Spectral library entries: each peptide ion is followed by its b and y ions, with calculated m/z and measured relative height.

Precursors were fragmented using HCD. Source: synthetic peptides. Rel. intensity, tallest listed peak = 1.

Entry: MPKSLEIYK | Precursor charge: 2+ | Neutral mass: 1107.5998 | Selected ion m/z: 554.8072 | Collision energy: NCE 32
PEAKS
147.113; 0.39 "y1",
229.101; 0.07 "b2",
310.176; 0.26 "y2",
357.195; 0.04 "b3",
423.260; 0.07 "y3",
440.761; 0.27 "y7(2+)",
489.287; 1.00 "y8(2+)",
552.303; 0.07 "y4",
557.312; 0.04 "b5",
665.387; 0.06 "y5",
686.354; 0.08 "b6",
752.419; 0.58 "y6",
799.438; 0.16 "b7",
880.514; 0.37 "y7",
962.502; 0.08 "b8",
977.567; 0.43 "y8"

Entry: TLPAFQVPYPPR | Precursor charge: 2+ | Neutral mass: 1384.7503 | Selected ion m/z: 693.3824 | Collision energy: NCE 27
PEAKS
215.139; 0.10 "b2",
369.224; 0.09 "y3",
502.272; 0.01 "y8(2+)",
532.288; 0.02 "y4",
586.317; 1.00 "y10(2+)",
629.341; 0.61 "y5",
642.859; 0.01 "y11(2+)",
728.409; 0.12 "y6",
757.424; 0.01 "b7",
856.468; 0.09 "y7",
1003.536; 0.10 "y8",
1074.573; 0.05 "y9",
1171.626; 0.21 "y10"

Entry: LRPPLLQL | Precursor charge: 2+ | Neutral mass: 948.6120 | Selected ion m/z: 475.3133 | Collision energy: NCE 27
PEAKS
132.102; 0.16 "y1",
232.653; 0.02 "b4(2+)",
260.160; 0.19 "y2",
270.192; 0.28 "b2",
289.195; 0.04 "b5(2+)",
345.737; 0.23 "b6(2+)",
367.245; 0.01 "b3",
373.245; 0.04 "y3",
409.766; 0.54 "b7(2+)",
464.298; 0.01 "b4",
577.382; 0.77 "b5",
680.434; 0.37 "y6",
690.466; 1.00 "b6",
818.525; 0.37 "b7",
836.535; 0.01 "y7"

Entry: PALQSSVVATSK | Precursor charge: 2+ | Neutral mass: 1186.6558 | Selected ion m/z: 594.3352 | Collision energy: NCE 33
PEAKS
147.113; 0.10 "y1",
169.097; 1.00 "b2",
234.145; 0.21 "y2",
282.181; 0.29 "b3",
335.193; 0.19 "y3",
406.230; 0.30 "y4",
410.240; 0.16 "b4",
497.272; 0.07 "b5",
505.298; 0.21 "y5",
584.304; 0.03 "b6",
604.366; 0.08 "y6",
683.372; 0.06 "b7",
691.398; 0.18 "y7",
778.430; 0.61 "y8",
782.441; 0.04 "b8",
853.478; 0.03 "b9",
906.489; 0.37 "y9",
1019.573; 0.38 "y10",
1090.610; 0.25 "y11"

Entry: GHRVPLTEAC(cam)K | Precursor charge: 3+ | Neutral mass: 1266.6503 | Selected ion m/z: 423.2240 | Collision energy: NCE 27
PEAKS
147.113; 0.11 "y1",
176.098; 0.08 "b3(2+)",
195.088; 0.12 "b2",
225.632; 0.18 "b4(2+)",
274.159; 0.79 "b5(2+)",
304.639; 0.09 "y5(2+)",
307.143; 0.23 "y2",
330.701; 0.48 "b6(2+)",
351.189; 0.23 "b3",
378.181; 0.35 "y3",
381.224; 0.20 "b7(2+)",
409.707; 0.17 "y7(2+)",
445.746; 0.17 "b8(2+)",
450.257; 0.45 "b4",
481.264; 0.12 "b9(2+)",
507.223; 0.32 "y4",
537.292; 0.35 "y9(2+)",
561.280; 0.02 "b10(2+)",
605.822; 0.03 "y10(2+)",
608.271; 1.00 "y5",
660.394; 0.18 "b6",
721.355; 0.15 "y6",
761.442; 0.02 "b7",
818.408; 0.09 "y7",
890.484; 0.03 "b8",
961.521; 0.05 "b9"

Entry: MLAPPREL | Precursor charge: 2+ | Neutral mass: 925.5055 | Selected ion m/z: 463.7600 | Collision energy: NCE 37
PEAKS
132.102; 0.07 "y1",
245.132; 0.36 "b2",
257.653; 0.01 "y4(2+)",
306.179; 0.27 "y5(2+)",
316.169; 0.08 "b3",
417.246; 0.09 "y3",
514.298; 0.61 "y4",
611.351; 0.99 "y5",
682.388; 1.00 "y6",
795.472; 0.21 "y7"

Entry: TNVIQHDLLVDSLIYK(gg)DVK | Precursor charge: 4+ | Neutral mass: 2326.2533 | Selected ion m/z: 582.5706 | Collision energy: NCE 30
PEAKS
147.113; 0.18 "y1",
216.098; 0.38 "b2",
246.181; 0.23 "y2",
315.166; 0.12 "b3",
361.208; 0.08 "y3",
383.708; 0.09 "y5(2+)",
440.250; 0.13 "y6(2+)",
461.243; 0.04 "b8(2+)",
496.792; 0.02 "y7(2+)",
507.296; 0.02 "y12(3+)",
517.785; 0.11 "b9(2+)",
567.319; 0.09 "b10(2+)",
603.346; 0.29 "y4",
624.833; 0.16 "b11(2+)",
656.358; 0.04 "b16(3+)",
668.349; 0.12 "b12(2+)",
693.368; 0.10 "b6",
703.898; 0.14 "y11(2+)",
760.440; 0.13 "y12(2+)",
766.409; 1.00 "y5",
808.395; 0.03 "b7",
879.493; 0.44 "y6",
921.479; 0.15 "b8",
992.578; 0.05 "y7",
1034.563; 0.18 "b9",
1133.631; 0.04 "b10",
1194.636; 0.07 "y9",
1248.658; 0.03 "b11",
1335.690; 0.03 "b12"

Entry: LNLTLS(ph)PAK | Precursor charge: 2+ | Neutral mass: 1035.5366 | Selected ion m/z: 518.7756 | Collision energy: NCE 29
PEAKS
147.113; 0.11 "y1",
228.134; 1.00 "b2",
315.203; 0.32 "y3",
341.218; 0.10 "b3",
442.266; 0.04 "b4",
482.201; 0.14 "y4",
595.285; 0.25 "y5",
696.333; 0.64 "y6",
809.417; 0.66 "y7",
923.460; 0.43 "y8"

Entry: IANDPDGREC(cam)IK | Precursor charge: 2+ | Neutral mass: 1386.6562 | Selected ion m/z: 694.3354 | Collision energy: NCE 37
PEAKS
147.113; 0.26 "y1",
185.128; 0.34 "b2",
260.197; 0.07 "y2",
299.171; 0.06 "b3",
381.700; 0.11 "y6(2+)",
414.198; 0.07 "b4",
487.740; 0.57 "y8(2+)",
602.275; 0.08 "y10(2+)",
637.793; 0.08 "y11(2+)",
762.393; 0.45 "y6",
877.420; 0.14 "y7",
974.472; 1.00 "y8",
1089.499; 0.09 "y9",
1128.474; 0.06 "b10",
1203.542; 0.09 "y10",
1274.579; 0.10 "y11"

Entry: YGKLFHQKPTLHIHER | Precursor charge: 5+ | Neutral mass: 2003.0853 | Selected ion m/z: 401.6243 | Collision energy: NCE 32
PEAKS
175.119; 0.46 "y1",
221.092; 0.03 "b2",
221.114; 0.33 "y3(2+)",
277.656; 0.18 "y4(2+)",
304.162; 0.41 "y2",
334.855; 0.10 "b8(3+)",
346.185; 0.49 "y5(2+)",
349.187; 0.03 "b3",
402.727; 0.18 "y6(2+)",
420.239; 0.05 "y10(3+)",
441.220; 1.00 "y3",
453.251; 0.15 "y7(2+)",
462.271; 0.05 "b4",
465.925; 0.51 "y11(3+)",
501.778; 0.62 "y8(2+)",
514.948; 0.18 "y12(3+)",
552.642; 0.28 "y13(3+)",
554.305; 0.69 "y4",
565.825; 0.18 "y9(2+)",
629.854; 0.08 "y10(2+)",
691.363; 0.36 "y5",
698.384; 0.08 "y11(2+)",
746.398; 0.05 "b6",
804.448; 0.10 "y6",
905.495; 0.08 "y7",
1002.552; 0.21 "b8"

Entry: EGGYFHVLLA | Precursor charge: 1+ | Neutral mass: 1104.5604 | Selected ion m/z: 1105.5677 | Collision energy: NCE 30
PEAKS
244.093; 0.02 "b3",
407.156; 0.07 "b4",
552.350; 0.12 "y5",
554.225; 0.05 "b5",
691.283; 0.99 "b6",
699.419; 0.01 "y6",
790.352; 1.00 "b7",
903.436; 0.62 "b8",
1016.520; 0.25 "b9"

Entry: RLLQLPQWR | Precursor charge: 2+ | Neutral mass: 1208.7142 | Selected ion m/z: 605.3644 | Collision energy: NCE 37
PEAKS
175.119; 1.00 "y1",
256.171; 0.07 "b4(2+)",
270.192; 0.07 "b2",
361.198; 0.12 "y2",
383.277; 0.10 "b3",
511.335; 0.37 "b4",
586.310; 0.56 "y4",
624.419; 0.75 "b5",
699.394; 0.22 "y5",
721.472; 0.05 "b6",
827.452; 0.24 "y6",
849.531; 0.64 "b7",
940.536; 0.51 "y7",
1035.610; 0.13 "b8",
1053.620; 0.52 "y8"

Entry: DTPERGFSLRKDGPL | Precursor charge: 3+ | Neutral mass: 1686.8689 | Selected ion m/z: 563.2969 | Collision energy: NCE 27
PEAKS
132.102; 0.07 "y1",
217.082; 0.27 "b2",
229.155; 0.11 "y2",
286.176; 0.07 "y3",
545.306; 0.05 "y10(2+)",
623.357; 0.09 "y11(2+)",
644.344; 0.07 "b11(2+)",
687.878; 0.05 "y12(2+)",
701.857; 0.11 "b12(2+)",
730.368; 0.16 "b13(2+)",
736.404; 1.00 "y13(2+)",
778.894; 0.05 "b14(2+)"

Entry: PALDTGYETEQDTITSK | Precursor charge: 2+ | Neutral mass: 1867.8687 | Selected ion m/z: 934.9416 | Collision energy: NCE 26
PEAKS
169.097; 0.56 "b2",
234.145; 0.22 "y2",
282.181; 0.33 "b3",
335.193; 0.67 "y3",
397.208; 1.00 "b4",
448.277; 0.11 "y4",
498.256; 0.33 "b5",
549.324; 0.33 "y5",
555.277; 0.11 "b6",
664.351; 0.22 "y6",
718.341; 0.33 "b7",
792.410; 0.22 "y7",
847.383; 0.33 "b8",
850.897; 0.22 "y15(2+)",
921.452; 0.33 "y8",
1022.500; 0.56 "y9",
1151.543; 0.56 "y10",
1314.606; 0.22 "y11",
1371.627; 0.56 "y12",
1472.675; 0.33 "y13",
1587.702; 0.22 "y14"